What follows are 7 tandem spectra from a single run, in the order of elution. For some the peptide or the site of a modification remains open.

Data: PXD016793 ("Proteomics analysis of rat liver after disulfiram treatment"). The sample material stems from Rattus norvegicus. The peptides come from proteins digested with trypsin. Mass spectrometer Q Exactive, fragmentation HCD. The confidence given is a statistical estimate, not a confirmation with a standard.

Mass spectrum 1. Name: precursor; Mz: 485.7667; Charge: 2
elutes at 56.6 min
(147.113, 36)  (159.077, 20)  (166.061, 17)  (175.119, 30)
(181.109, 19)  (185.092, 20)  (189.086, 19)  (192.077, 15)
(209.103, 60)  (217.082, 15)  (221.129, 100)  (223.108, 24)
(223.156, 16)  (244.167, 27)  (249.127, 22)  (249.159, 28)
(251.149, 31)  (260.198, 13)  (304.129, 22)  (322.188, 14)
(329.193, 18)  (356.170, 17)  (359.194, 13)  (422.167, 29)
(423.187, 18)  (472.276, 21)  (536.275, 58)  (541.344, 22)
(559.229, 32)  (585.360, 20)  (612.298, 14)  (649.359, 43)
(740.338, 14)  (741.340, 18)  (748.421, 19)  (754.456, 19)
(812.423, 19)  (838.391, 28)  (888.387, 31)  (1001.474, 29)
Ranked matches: unidentified

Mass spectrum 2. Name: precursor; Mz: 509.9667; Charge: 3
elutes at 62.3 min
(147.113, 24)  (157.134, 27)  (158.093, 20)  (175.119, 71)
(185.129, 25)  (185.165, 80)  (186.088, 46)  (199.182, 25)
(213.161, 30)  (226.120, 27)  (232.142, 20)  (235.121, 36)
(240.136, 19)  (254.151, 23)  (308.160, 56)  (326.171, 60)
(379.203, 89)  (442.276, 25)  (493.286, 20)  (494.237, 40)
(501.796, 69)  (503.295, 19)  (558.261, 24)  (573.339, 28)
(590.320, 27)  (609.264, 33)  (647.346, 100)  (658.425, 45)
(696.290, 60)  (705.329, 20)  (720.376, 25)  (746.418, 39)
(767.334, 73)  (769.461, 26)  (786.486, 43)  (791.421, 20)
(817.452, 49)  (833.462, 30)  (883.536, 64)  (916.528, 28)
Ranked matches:
1) VLQATVVAVGSGGK[+57.0215]GK	favoured
Peak identities:
| m/z | ion |
|---|---|
| 647.346 | y7 |
| 185.165 | a2 |
| 817.452 | y9 |
| 746.418 | y8 |
| 213.161 | b2 |
| 916.528 | y10 |
| 590.320 | y6 |
| 147.113 | y1 |
| 503.295 | y5 |

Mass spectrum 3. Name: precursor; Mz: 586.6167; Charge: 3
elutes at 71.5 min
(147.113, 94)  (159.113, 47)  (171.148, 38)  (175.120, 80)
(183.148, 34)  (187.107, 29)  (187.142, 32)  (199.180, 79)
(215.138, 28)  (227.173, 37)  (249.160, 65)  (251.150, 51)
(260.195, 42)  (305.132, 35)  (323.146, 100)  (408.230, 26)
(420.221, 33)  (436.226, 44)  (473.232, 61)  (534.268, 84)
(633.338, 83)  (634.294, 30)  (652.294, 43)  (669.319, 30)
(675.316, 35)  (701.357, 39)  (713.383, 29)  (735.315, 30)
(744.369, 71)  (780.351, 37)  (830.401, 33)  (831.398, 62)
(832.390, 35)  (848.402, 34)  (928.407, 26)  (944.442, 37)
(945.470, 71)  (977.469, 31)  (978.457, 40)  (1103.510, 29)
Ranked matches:
1) GQHLSEQFSQ[-17.0265]VNC[+57.0215]LK	favoured
Peak identities:
| m/z | ion |
|---|---|
| 323.146 | b3 |
| 147.113 | y1 |
| 534.268 | y4 |
| 633.338 | y5 |
| 744.369 | y6 |
| 831.398 | y7 |
| 251.150 | HL internal |
| 436.226 | b4 |
| 652.294 | b6 |
| 260.195 | y2 |
| 978.457 | y8 |
| 780.351 | b7 |
| 305.132 | b3-H2O |
| 420.221 | y3 |
| 634.294 | b6-H2O |
| 408.230 | a4 |

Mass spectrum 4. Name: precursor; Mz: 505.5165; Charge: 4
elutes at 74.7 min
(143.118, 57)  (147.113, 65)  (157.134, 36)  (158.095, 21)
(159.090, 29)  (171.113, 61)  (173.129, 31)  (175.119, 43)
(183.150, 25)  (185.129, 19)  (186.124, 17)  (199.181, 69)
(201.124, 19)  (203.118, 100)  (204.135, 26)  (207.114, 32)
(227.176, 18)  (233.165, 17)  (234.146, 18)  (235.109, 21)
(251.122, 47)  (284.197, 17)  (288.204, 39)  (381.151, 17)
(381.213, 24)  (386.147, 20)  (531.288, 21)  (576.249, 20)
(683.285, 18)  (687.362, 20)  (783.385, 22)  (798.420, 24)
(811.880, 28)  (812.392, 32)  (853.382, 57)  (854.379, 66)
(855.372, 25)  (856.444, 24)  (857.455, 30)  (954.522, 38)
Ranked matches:
1) VALLSGGGSGHEPAH[+57.0215]AGFIGK	outside chance
Peak identities:
| m/z | ion |
|---|---|
| 147.113 | y1 |
| 171.113 | b2 |
| 143.118 | a2 |
| 954.522 | y9 |
| 857.455 | y8 |
| 811.880 | y17++ |
| 204.135 | y2 |
| 186.124 | y2-H2O |
| 284.197 | b3 |

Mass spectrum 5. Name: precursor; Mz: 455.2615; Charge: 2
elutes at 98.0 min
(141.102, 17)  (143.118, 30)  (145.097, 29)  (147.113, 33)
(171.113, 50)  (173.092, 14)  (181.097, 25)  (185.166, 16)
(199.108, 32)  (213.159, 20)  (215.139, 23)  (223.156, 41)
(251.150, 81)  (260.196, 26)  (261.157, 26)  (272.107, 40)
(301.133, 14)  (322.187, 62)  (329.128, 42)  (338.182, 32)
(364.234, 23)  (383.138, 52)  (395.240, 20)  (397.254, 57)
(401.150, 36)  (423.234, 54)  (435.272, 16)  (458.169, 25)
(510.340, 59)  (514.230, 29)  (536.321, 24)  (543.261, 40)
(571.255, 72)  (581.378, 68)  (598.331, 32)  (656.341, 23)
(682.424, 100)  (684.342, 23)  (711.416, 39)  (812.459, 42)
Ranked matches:
1) PTISHINK	secure
Modifications: none | Theoretical neutral mass: 908.5080 Da | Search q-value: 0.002 | Organism: Rattus norvegicus
Peak identities:
| m/z | ion |
|---|---|
| 171.113 | a2 |
| 812.459 | y7 |
| 711.416 | y6 |
| 147.113 | y1 |
| 199.108 | b2 |
| 598.331 | y5 |
| 261.157 | y2 |
| 181.097 | b2-H2O |

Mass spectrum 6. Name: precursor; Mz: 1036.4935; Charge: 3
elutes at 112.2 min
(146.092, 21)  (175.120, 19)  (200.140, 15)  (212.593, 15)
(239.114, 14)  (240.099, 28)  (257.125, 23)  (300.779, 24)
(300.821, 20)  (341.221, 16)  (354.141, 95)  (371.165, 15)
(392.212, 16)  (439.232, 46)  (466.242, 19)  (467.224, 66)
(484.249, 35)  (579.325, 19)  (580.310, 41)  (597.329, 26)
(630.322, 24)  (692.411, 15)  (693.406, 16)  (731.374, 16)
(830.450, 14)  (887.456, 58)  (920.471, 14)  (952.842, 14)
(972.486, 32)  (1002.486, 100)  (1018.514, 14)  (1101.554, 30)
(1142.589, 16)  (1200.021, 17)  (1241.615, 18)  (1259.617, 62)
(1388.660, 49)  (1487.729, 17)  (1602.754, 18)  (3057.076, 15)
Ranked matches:
1) QQNLILSYAEDETDVEGTVN[+0.9840]GVTHTSTGK	secure
Modifications: deamidation on N20 | Theoretical neutral mass: 3106.4578 Da | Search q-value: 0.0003 | Organism: Rattus norvegicus
Peak identities:
| m/z | ion |
|---|---|
| 1002.486 | y10 |
| 354.141 | b3-NH3 |
| 467.224 | b4-NH3 |
| 1259.617 | y13 |
| 887.456 | y9 |
| 1388.660 | y14 |
| 439.232 | VTHT internal |
| 580.310 | b5-NH3 |
| 484.249 | b4 |
| 1101.554 | y11 |
| 240.099 | b2-NH3 |
| 597.329 | b5 |
| 630.322 | y6 |
| 257.125 | b2 |
| 579.325 | b5-H2O |
| 466.242 | b4-H2O |
| 1241.615 | y13-H2O |
| 1602.754 | y16 |
| 1487.729 | y15 |
| 731.374 | y7 |
| 1142.589 | b10-H2O |
| 392.212 | y4 |
| 371.165 | b3 |
| 692.411 | b6-H2O |
| 830.450 | y8 |
| 239.114 | b2-H2O |

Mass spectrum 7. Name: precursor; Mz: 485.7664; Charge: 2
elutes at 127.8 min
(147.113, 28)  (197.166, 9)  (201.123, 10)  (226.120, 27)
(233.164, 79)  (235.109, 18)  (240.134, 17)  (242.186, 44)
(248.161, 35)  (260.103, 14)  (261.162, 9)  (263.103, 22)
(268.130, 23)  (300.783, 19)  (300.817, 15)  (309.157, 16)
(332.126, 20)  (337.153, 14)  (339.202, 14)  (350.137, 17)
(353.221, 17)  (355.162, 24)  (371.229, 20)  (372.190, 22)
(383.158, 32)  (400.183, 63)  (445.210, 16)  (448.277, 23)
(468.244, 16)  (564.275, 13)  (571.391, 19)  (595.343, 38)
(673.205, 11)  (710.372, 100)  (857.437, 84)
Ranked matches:
1) IFDFSLTK	secure
Modifications: none | Theoretical neutral mass: 969.5171 Da | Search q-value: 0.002 | Organism: Rattus norvegicus
Peak identities:
| m/z | ion |
|---|---|
| 710.372 | y6 |
| 857.437 | y7 |
| 233.164 | a2 |
| 595.343 | y5 |
| 248.161 | y2 |
| 147.113 | y1 |
| 448.277 | y4 |
| 263.103 | FD internal |
| 332.126 | DFS-H2O internal |
| 235.109 | FS internal |
| 350.137 | DFS internal |
| 201.123 | SL internal |
| 261.162 | b2 |